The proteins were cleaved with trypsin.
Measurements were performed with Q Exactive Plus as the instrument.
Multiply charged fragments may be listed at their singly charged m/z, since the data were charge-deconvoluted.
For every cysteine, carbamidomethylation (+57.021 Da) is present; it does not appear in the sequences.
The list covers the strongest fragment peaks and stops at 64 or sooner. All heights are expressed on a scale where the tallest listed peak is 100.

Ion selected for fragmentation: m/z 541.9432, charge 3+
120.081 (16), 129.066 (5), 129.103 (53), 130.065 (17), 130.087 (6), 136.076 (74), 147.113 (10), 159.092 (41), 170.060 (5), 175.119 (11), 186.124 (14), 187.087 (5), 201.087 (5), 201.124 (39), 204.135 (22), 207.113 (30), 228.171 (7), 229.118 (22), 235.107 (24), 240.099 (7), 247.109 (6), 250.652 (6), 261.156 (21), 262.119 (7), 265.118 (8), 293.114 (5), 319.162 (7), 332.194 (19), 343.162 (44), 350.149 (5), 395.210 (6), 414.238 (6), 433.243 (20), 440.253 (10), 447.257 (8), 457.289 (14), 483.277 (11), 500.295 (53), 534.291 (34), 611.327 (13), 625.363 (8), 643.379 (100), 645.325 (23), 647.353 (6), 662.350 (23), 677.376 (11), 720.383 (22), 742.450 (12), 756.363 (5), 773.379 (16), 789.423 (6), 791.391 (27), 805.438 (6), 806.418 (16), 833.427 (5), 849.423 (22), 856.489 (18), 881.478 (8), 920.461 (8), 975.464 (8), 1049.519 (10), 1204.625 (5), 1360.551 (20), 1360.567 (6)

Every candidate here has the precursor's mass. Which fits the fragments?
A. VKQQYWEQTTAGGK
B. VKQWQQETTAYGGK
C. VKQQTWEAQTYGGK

Select A (VKQQYWEQTTAGGK). Matched b and y ions: 11 for A, 4 for B and 4 for C.

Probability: 99%
Fragment annotation: 136.076 is immonium Y; 129.103 is y1-H2O; 159.092 is immonium W; 534.291 is y6; 791.391 is y8; 645.325 is y7-NH3; 662.350 is y7; 204.135 is y2; 261.156 is y3; 433.243 is y5; 332.194 is y4; 773.379 is y8-H2O; 186.124 is y2-H2O; 147.113 is y1; 228.171 is b2; 130.087 is y1-NH3; 805.438 is a6; 647.353 is b5; 833.427 is b6